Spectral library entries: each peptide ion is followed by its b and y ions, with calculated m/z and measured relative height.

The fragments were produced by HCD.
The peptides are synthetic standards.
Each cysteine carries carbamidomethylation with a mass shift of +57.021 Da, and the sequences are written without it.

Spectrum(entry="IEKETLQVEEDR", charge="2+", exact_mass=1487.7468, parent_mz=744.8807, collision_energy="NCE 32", mz=np.array([175.119, 243.134, 290.146, 371.229, 419.188, 500.271, 548.231, 601.319, 623.817, 647.299, 688.339, 714.403, 775.358, 842.462, 888.442, 941.530, 989.490, 1118.532, 1199.615, 1246.627, 1314.642, 1375.670]), abundance=np.array([29, 17, 15, 7, 14, 24, 24, 10, 84, 32, 21, 6, 48, 2, 42, 3, 100, 90, 1, 34, 1, 6]), annotation=["y1", "b2", "y2", "b3", "y3", "b4", "y4", "b5", "y10 2+", "y5", "y11 2+", "b6", "y6", "b7", "y7", "b8", "y8", "y9", "b10", "y10", "b11", "y11"])

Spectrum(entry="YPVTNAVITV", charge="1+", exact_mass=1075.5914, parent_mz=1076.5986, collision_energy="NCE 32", mz=np.array([219.134, 261.123, 332.218, 360.192, 461.239, 575.282, 646.320, 745.388, 858.472, 913.535, 959.520]), abundance=np.array([5, 31, 2, 29, 26, 25, 100, 71, 20, 1, 4]), annotation=["y2", "b2", "y3", "b3", "b4", "b5", "b6", "b7", "b8", "y9", "b9"])

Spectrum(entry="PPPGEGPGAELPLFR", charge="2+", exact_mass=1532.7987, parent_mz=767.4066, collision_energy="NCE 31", mz=np.array([175.119, 195.113, 478.230, 500.285, 528.795, 532.324, 621.828, 645.408, 670.354, 718.880, 902.509, 999.562, 1002.489, 1056.584, 1242.648, 1339.700, 1436.753]), abundance=np.array([5, 5, 2, 2, 1, 2, 1, 4, 20, 100, 1, 5, 2, 7, 1, 17, 2]), annotation=["y1", "b2", "b5", "y9 2+", "y10 2+", "y4", "y12 2+", "y5", "y13 2+", "y14 2+", "y8", "y9", "b11", "y10", "y12", "y13", "y14"])

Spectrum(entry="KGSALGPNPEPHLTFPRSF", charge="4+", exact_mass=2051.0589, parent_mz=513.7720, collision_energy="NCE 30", mz=np.array([166.086, 186.124, 229.142, 253.118, 253.640, 257.653, 273.156, 306.179, 344.193, 363.201, 434.240, 443.231, 457.277, 502.769, 506.272, 513.597, 514.298, 532.604, 551.296, 593.304, 611.351, 615.817, 649.846, 653.341, 664.343, 721.365, 725.394, 754.388, 769.891, 822.431, 867.472, 1004.531, 1101.584]), abundance=np.array([26, 3, 1, 5, 1, 1, 1, 2, 12, 1, 1, 11, 14, 6, 9, 20, 100, 3, 53, 1, 2, 2, 1, 8, 64, 11, 9, 14, 2, 1, 8, 1, 7]), annotation=["y1", "b2", "b5 2+", "y2", "y4 2+", "b6 2+", "b3", "b7 2+", "b4", "b8 2+", "y7 2+", "y11 3+", "b5", "y8 2+", "y4", "y13 3+", "b6", "y14 3+", "y9 2+", "b12 2+", "b7", "y10 2+", "b13 2+", "y5", "y11 2+", "y12 2+", "b8", "y6", "y13 2+", "b16 2+", "y7", "y8", "y9"])

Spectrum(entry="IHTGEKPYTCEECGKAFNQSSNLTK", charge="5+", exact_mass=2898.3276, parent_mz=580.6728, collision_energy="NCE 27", mz=np.array([147.113, 248.160, 251.150, 352.198, 361.245, 475.287, 482.550, 514.264, 538.262, 562.320, 594.279, 621.278, 647.841, 649.352, 658.801, 670.301, 708.316, 723.322, 727.856, 745.333]), abundance=np.array([20, 22, 56, 10, 11, 23, 9, 12, 15, 100, 19, 10, 8, 88, 36, 32, 31, 18, 20, 14]), annotation=["y1", "y2", "b2", "b3", "y3", "y4", "b12 3+", "b9 2+", "b5", "y5", "b10 2+", "b16 3+", "y12 2+", "y6", "b11 2+", "b17 3+", "b18 3+", "b12 2+", "y13 2+", "y19 3+"])

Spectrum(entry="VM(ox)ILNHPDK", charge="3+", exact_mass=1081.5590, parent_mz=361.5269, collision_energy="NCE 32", mz=np.array([147.113, 180.100, 247.111, 248.629, 262.140, 305.651, 359.193, 360.195, 362.193, 362.694, 418.735, 473.279, 496.251, 610.294, 723.378, 724.381, 836.462]), abundance=np.array([32, 11, 18, 4, 39, 3, 100, 25, 8, 2, 2, 1, 13, 22, 35, 14, 4]), annotation=["y1", "y3 2+", "b2", "y4 2+", "y2", "y5 2+", "y3", "b3", "y6 2+", "b6 2+", "y7 2+", "b4", "y4", "y5", "y6", "b6", "y7"])

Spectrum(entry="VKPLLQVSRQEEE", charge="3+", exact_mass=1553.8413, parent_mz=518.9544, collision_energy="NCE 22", mz=np.array([148.060, 219.657, 228.171, 276.199, 277.103, 340.229, 345.656, 389.172, 389.763, 406.146, 433.279, 438.307, 438.707, 502.736, 511.329, 534.204, 551.392, 559.278, 575.359, 639.880, 664.346, 679.450, 690.305, 704.401, 728.394, 777.337, 778.519, 865.551, 876.406, 1004.464, 1021.652, 1117.548]), abundance=np.array([100, 1, 36, 8, 15, 69, 1, 6, 31, 2, 5, 3, 14, 9, 8, 2, 7, 2, 9, 37, 34, 15, 5, 82, 6, 30, 3, 1, 20, 2, 1, 1]), annotation=["y1", "b4 2+", "b2", "b5 2+", "y2", "b6 2+", "y5 2+", "y6 2+", "b7 2+", "y3", "b8 2+", "b4", "y7 2+", "y8 2+", "b9 2+", "y4", "b5", "y9 2+", "b10 2+", "b11 2+", "y11 2+", "b6", "y5", "b12 2+", "y12 2+", "y6", "b7", "b8", "y7", "y8", "b9", "y9"])